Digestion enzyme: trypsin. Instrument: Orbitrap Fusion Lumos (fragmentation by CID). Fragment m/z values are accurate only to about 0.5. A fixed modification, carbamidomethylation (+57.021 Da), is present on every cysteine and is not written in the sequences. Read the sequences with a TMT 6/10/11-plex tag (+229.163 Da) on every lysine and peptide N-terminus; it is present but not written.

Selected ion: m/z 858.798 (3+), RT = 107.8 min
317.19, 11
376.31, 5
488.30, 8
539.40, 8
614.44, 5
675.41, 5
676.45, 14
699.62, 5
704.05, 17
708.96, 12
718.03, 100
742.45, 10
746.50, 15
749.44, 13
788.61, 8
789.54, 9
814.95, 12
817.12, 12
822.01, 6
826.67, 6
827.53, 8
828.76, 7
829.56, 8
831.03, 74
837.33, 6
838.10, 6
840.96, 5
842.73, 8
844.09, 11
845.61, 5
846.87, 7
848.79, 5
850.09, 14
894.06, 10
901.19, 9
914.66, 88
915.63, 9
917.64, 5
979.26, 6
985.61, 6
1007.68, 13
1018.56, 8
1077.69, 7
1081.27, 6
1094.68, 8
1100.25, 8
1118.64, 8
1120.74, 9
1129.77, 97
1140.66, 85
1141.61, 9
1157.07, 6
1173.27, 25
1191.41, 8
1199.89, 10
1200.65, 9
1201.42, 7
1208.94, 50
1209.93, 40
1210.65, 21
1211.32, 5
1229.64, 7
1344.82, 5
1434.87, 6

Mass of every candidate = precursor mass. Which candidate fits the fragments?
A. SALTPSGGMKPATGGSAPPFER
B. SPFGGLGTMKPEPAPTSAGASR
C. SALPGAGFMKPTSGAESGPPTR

B

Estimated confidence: 99%
Fragment matches: 317.19 is b1, 675.41 is b5, 718.03 is b10(2+), 746.50 is y8, 749.44 is y13(2+), 788.61 is b6, 814.95 is y14(2+), 822.01 is b12-H2O(2+), 827.53 is b7-H2O, 831.03 is b12(2+), 845.61 is b7, 894.06 is y16(2+), 914.66 is y10, 915.63 is y10 iso1, 979.26 is y18(2+), 1007.68 is y19(2+), 1077.69 is b9, 1081.27 is y20(2+), 1120.74 is y21-H2O(2+), 1129.77 is y21(2+), 1140.66 is y12, 1141.61 is y12 iso1, 1157.07 is b20(2+), 1434.87 is b10